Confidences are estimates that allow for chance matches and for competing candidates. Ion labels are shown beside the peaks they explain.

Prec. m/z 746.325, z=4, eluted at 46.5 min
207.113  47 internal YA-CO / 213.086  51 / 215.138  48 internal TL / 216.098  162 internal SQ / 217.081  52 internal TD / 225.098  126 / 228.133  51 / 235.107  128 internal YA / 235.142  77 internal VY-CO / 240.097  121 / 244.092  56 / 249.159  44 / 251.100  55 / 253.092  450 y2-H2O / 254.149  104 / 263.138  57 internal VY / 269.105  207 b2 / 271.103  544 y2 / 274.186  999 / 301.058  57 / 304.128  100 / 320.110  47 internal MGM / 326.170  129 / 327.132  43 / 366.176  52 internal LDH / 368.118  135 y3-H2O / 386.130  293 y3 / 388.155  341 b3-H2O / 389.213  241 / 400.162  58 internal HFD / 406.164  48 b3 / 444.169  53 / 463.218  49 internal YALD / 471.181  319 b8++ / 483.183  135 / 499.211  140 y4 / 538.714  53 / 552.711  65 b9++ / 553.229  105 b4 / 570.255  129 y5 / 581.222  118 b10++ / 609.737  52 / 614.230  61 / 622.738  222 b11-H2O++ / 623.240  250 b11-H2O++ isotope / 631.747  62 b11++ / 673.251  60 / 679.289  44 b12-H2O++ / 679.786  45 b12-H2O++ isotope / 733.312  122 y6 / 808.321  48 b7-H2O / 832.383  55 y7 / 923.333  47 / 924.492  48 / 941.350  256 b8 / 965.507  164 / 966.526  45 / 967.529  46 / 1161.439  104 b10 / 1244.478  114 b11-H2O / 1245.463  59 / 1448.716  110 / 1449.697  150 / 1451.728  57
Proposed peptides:
#1 HMHFDGTDYGTLLSQQMGMVYALDHD [very high, 99%]
Formula: C129H188N34O42S3
Monoisotopic mass: 2981.2782 Da
Explained intensity: 60%
Bonds covered: 13 of 25
From protein: Pro-epidermal growth factor (EGF, P01133)
Position in protein: 495-520
Taxon: Homo sapiens
Order not shown by the fragments: H1-M2, D5-D8, L12-M19, H25-D26

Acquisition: Organism: Homo sapiens. Recorded for this sample: material: urinary exosomes. The peptide ions were fragmented by HCD.